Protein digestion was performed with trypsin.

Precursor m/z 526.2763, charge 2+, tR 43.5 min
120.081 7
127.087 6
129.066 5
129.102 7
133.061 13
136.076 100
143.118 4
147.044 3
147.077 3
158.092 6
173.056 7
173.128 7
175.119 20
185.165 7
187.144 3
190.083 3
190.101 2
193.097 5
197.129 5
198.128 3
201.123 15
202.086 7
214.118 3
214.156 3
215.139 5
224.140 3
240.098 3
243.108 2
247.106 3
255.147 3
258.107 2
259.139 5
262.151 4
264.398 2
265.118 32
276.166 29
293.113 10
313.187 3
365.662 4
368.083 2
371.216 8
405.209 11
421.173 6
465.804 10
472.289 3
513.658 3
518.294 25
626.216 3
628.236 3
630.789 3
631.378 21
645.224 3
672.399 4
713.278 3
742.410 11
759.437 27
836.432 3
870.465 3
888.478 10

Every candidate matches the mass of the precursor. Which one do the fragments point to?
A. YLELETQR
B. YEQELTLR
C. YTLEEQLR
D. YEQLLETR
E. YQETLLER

Final answer: D, YEQLLETR. Match counts for b and y ions: 2 for A, 6 for B, 3 for C, 9 for D and 4 for E.

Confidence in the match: 99%
Interpreted peaks: 136.076: imm(Y), 265.118: a2, 276.166: y2, 759.437: y6, 518.294: y4, 631.378: y5, 175.119: y1, 742.410: y6-NH3, 405.209: y3, 293.113: b2, 888.478: y7, 371.216: y6-H2O(2+), 421.173: b3, 158.092: y1-NH3, 259.139: y2-NH3, 240.098: EQ-H2O internal, 870.465: y7-H2O, 258.107: EQ internal